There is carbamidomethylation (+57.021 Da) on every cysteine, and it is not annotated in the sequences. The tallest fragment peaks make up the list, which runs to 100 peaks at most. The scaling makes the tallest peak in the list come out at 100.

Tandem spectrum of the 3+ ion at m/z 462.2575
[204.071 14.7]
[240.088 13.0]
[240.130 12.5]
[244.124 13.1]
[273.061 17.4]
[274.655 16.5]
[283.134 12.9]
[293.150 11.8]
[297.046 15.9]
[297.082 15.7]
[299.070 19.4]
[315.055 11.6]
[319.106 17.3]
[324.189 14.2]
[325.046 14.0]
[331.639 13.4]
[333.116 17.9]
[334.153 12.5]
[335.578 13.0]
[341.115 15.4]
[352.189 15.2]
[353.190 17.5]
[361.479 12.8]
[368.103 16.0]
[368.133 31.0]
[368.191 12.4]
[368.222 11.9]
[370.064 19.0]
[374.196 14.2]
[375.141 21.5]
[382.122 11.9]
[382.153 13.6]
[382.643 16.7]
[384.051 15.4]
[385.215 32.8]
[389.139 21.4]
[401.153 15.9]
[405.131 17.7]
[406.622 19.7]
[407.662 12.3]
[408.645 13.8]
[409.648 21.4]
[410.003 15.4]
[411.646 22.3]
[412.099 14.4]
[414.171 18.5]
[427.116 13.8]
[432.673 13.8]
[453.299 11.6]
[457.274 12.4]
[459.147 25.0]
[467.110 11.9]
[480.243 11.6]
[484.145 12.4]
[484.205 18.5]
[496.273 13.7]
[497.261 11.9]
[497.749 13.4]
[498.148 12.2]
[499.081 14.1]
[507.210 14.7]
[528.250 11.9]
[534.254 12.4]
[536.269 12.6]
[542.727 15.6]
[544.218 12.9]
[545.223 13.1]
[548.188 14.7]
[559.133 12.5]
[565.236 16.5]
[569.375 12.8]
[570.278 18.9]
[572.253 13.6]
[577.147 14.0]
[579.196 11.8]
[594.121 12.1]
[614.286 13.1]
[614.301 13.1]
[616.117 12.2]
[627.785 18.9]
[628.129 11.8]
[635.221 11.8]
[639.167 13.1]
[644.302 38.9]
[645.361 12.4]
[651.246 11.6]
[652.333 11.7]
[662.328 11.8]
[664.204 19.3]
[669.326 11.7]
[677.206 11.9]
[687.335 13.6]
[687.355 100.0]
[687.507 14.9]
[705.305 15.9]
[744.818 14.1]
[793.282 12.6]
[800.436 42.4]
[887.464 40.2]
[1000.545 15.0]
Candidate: none found
Neutral mass: 1383.751 Da

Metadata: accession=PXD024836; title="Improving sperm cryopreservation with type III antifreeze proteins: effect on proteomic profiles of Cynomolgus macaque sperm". The sample: organism: Macaca fascicularis; material: sperm. Digestion enzyme: trypsin. These spectra were measured on timsTOF Pro.